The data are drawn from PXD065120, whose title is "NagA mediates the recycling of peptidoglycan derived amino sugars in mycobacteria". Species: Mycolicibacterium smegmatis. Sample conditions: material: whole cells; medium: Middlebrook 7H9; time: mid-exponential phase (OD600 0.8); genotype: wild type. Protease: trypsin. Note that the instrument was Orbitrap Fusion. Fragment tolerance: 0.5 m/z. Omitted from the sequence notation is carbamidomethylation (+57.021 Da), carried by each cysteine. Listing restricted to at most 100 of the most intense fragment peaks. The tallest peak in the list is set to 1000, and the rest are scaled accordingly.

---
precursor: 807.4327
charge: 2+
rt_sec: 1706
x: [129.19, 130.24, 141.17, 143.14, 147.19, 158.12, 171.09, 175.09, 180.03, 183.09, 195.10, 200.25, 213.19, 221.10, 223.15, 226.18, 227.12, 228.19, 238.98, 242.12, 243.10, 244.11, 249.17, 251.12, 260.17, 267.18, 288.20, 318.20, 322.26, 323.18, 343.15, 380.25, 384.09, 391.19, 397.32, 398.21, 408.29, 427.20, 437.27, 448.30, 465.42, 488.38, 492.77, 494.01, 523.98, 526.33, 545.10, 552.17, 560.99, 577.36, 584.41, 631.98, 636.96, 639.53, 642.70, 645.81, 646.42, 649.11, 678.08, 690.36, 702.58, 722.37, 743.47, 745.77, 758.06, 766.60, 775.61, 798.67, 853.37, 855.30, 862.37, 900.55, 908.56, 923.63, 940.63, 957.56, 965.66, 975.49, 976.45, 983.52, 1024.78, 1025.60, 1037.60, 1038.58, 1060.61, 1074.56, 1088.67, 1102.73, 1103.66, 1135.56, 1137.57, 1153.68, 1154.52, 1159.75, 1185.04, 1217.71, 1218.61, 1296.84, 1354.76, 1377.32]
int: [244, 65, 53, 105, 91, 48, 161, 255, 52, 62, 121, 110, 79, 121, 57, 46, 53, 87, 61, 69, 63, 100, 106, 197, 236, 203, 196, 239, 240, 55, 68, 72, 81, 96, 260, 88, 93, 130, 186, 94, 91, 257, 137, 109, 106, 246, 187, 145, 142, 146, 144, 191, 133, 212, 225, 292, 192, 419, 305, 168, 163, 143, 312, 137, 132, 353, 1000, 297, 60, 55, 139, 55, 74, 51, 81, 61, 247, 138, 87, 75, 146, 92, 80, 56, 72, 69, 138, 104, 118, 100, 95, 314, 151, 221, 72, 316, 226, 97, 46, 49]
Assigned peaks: 147.19 [y1] | 260.17 [y2] | 397.32 [y3] | 526.33 [y4] | 639.53 [y5] | 908.56 [y8] | 965.66 [y9] | 1102.73 [y10] | 552.17 [y10++] | 1159.75 [y11] | 1296.84 [y12] | 649.11 [y12++] | 171.09 [b2] | 318.20 [b3] | 862.37 [b9] | 975.49 [b10] | 1088.67 [b11] | 1217.71 [b12] | 1354.76 [b13] | 678.08 [b13++] | 129.19 [y1-H2O] | 380.25 [y3-NH3] | 437.27 [b4-H2O] | 957.56 [b10-H2O] | 143.14 [a2] | 427.20 [a4] | 1060.61 [a11] | 798.67 [prec-H2O++] | 398.21 [y3 iso1] | 976.45 [b10 iso1] | 1218.61 [b12 iso1]
Putative peptide: GIM(+15.99)HGHGGVLIEHLK - 99%
Mods: oxidation on M3; Calculated mass: 1612.8508 Da; Precursor error: +0.0 ppm; Explained intensity: 36%; Bond coverage: 12 of 14; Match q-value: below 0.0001; Measured neutral mass: 1612.851 Da; Order not shown by the fragments: G1-I2, G8-V9